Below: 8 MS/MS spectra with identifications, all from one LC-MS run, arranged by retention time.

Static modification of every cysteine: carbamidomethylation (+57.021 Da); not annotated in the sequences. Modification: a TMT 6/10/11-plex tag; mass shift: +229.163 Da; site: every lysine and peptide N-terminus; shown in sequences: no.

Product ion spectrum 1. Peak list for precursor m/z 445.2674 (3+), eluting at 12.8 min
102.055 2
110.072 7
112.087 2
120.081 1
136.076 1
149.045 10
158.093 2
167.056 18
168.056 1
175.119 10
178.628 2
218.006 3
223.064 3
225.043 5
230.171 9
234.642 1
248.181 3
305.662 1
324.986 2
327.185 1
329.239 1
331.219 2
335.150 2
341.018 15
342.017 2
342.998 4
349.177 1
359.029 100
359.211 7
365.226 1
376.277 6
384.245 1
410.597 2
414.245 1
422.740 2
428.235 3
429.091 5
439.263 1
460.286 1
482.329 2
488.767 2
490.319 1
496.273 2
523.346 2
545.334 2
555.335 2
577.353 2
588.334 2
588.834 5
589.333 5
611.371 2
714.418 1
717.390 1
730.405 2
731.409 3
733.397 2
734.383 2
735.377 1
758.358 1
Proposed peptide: RLEESNK 0.90
Order not shown by the fragments: R1-E4
Assigned peaks: 376.277 = y1, 490.319 = y2, 577.353 = y3, 422.740 = b5++, 482.329 = b2-NH3, 611.371 = b3-NH3, 439.263 = parent-H2O+++, 102.055 = immonium E, 112.087 = immonium R-NH3, 230.171 = whole tag

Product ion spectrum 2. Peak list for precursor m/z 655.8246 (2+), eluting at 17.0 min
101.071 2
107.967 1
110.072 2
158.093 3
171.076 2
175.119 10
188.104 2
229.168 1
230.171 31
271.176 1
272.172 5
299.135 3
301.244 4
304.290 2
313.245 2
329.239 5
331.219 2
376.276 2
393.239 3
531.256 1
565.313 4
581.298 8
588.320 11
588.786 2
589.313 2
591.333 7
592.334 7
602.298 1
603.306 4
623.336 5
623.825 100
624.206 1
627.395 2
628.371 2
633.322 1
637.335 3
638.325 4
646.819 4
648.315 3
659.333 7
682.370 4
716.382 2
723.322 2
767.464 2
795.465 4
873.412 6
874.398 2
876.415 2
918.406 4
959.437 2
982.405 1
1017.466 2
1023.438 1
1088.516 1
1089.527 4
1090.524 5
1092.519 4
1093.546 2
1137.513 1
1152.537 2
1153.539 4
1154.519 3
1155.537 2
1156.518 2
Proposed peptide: VGSDQCM[Oxidation]LR 0.90
Order not shown by the fragments: G2-D4
Assigned peaks: 175.119 = y1, 723.322 = y5, 982.405 = y8, 329.239 = b1, 588.320 = b4, 716.382 = b5, 876.415 = b6, 1023.438 = b7, 158.093 = y1-NH3, 271.176 = y2-NH3, 659.333 = y5-CH4SO, 918.406 = y8-CH4SO, 301.244 = a1, 623.825 = parent-CH4SO++, 646.819 = parent-H2O++, 101.071 = immonium Q, 230.171 = whole tag

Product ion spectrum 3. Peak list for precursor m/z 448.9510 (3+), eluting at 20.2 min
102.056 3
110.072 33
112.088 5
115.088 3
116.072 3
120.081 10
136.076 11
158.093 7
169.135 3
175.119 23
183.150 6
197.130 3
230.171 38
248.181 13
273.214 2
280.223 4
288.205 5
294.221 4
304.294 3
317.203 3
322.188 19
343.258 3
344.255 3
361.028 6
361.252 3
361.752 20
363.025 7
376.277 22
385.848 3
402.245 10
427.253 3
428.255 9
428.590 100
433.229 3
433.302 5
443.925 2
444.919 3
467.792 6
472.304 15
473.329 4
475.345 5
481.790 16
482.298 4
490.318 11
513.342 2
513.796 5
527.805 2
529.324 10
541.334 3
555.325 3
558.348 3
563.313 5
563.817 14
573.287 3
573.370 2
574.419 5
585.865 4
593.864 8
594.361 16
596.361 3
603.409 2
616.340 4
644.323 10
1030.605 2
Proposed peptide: KQIDNLR 0.90
Order not shown by the fragments: Q2-D4
Assigned peaks: 175.119 = y1, 288.205 = y2, 402.245 = y3, 294.221 = b1++, 472.304 = b4++, 529.324 = b5++, 585.865 = b6++, 158.093 = y1-NH3, 112.088 = immonium R-NH3, 230.171 = whole tag

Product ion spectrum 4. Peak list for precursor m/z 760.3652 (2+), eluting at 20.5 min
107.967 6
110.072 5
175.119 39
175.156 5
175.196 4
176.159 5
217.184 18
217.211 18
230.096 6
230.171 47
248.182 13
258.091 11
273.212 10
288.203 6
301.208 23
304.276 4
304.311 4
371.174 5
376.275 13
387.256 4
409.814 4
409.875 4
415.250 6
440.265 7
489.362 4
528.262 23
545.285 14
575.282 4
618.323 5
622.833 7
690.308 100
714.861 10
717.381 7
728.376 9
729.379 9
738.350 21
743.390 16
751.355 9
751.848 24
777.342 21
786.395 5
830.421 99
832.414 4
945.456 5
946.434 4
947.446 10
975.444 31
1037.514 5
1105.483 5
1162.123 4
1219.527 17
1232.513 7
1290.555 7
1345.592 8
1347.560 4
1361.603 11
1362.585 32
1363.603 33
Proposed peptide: ANCDSPTPCLR 0.99
Order not shown by the fragments: P6-T7, P8-C9
Assigned peaks: 175.119 = y1, 288.203 = y2, 545.285 = y4, 743.390 = y6, 830.421 = y7, 945.456 = y8, 1105.483 = y9, 1219.527 = y10, 301.208 = b1, 415.250 = b2, 575.282 = b3, 690.308 = b4, 777.342 = b5, 975.444 = b7, 1232.513 = b9, 528.262 = y4-NH3, 273.212 = a1, 387.256 = a2, 947.446 = a7, 751.355 = parent-H2O++, 751.848 = parent-NH3++, 230.096 = internal-PC-CO, 258.091 = internal-PC, 371.174 = internal-PCL, 230.171 = whole tag

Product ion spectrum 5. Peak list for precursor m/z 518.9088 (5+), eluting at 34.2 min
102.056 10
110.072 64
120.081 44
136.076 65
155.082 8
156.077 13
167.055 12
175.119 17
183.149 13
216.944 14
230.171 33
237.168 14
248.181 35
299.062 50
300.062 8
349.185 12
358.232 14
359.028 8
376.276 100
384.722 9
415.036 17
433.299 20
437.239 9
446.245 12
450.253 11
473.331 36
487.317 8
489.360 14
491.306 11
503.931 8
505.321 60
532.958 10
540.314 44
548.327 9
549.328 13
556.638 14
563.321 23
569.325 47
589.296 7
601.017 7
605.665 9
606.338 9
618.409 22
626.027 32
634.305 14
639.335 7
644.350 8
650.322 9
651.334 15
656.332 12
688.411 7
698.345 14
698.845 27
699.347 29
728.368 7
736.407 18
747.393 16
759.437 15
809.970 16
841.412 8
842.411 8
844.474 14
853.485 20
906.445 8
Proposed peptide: KKDDETVDSLGPLEK 0.90
Order not shown by the fragments: K1-D8, L10-G11
Assigned peaks: 376.276 = y1, 505.321 = y2, 618.409 = y3, 358.232 = y4++, 809.970 = b8++, 540.314 = b8+++, 853.485 = b9++, 569.325 = b9+++, 626.027 = b11+++, 844.474 = b9-H2O++, 102.056 = immonium E, 230.171 = whole tag

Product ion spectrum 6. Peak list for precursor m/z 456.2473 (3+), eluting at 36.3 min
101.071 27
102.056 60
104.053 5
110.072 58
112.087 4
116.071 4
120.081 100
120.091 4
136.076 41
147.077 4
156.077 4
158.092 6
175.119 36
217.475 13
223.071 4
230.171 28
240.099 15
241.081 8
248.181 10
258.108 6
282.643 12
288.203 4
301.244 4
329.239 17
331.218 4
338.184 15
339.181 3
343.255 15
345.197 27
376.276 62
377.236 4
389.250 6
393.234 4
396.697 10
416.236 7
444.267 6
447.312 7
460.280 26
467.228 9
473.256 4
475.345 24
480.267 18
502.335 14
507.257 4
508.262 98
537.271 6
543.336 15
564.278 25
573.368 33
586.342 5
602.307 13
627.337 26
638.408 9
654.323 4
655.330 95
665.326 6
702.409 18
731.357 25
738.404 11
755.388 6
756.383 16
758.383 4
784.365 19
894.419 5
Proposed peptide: VMLETPEYR 0.99
Order not shown by the fragments: none
Assigned peaks: 175.119 = y1, 338.184 = y2, 467.228 = y3, 564.278 = y4, 282.643 = y4++, 665.326 = y5, 329.239 = b1, 460.280 = b2, 573.368 = b3, 702.409 = b4, 158.092 = y1-NH3, 301.244 = a1, 102.056 = immonium E, 104.053 = immonium M, 112.087 = immonium R-NH3, 136.076 = immonium Y, 230.171 = whole tag

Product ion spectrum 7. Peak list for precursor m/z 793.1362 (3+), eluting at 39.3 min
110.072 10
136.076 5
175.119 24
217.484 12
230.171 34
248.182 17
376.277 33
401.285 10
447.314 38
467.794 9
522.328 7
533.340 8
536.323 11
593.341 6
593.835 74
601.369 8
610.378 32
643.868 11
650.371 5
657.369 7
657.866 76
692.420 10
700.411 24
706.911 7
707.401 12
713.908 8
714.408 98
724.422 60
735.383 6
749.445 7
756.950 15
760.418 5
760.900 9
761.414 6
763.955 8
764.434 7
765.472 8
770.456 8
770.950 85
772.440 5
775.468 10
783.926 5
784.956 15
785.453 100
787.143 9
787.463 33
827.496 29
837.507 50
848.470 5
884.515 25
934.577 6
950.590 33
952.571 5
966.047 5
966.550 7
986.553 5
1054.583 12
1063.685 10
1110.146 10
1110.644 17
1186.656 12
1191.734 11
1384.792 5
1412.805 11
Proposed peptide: FKAEHDQLLLNYAK 0.99
Order not shown by the fragments: F1-E4
Assigned peaks: 376.277 = y1, 447.314 = y2, 610.378 = y3, 724.422 = y4, 837.507 = y5, 950.590 = y6, 1063.685 = y7, 1191.734 = y8, 934.577 = b4, 467.794 = b4++, 536.323 = b5++, 1186.656 = b6, 593.835 = b6++, 657.866 = b7++, 714.408 = b8++, 770.950 = b9++, 827.496 = b10++, 884.515 = b11++, 966.047 = b12++, 707.401 = y4-NH3, 713.908 = y10-NH3++, 787.463 = parent-NH3+++, 110.072 = immonium H, 136.076 = immonium Y, 230.171 = whole tag, 966.550 = b12++ M+1

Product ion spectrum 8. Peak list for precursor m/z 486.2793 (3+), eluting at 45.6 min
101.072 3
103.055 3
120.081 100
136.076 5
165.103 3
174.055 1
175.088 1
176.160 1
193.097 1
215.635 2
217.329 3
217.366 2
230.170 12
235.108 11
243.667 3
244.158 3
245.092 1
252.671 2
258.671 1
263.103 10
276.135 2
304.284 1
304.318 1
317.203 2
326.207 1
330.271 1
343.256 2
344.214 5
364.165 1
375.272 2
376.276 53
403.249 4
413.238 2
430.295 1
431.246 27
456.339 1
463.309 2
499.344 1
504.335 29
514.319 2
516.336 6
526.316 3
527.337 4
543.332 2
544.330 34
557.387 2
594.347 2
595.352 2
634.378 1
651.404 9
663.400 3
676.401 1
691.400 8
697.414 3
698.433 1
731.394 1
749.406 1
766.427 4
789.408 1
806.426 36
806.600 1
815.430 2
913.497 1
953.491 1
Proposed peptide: NSLFDFQK 0.99
Order not shown by the fragments: none
Assigned peaks: 376.276 = y1, 504.335 = y2, 252.671 = y2++, 651.404 = y3, 326.207 = y3++, 766.427 = y4, 913.497 = y5, 344.214 = b1, 431.246 = b2, 544.330 = b3, 691.400 = b4, 806.426 = b5, 953.491 = b6, 244.158 = y2-NH3++, 634.378 = y3-NH3, 749.406 = y4-NH3, 413.238 = b2-H2O, 526.316 = b3-H2O, 403.249 = a2, 516.336 = a3, 663.400 = a4, 235.108 = internal-FD-CO, 263.103 = internal-FD, 276.135 = internal-FQ, 101.072 = immonium Q, 120.081 = immonium F, 230.170 = whole tag

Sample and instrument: Derived from Rattus norvegicus. Recorded for this sample: material: adenohypophysis; multiplexed conditions: negative control and GnRH (gonadorelin) treated. The proteins were cleaved with trypsin. Instrument: Q Exactive HF, HCD.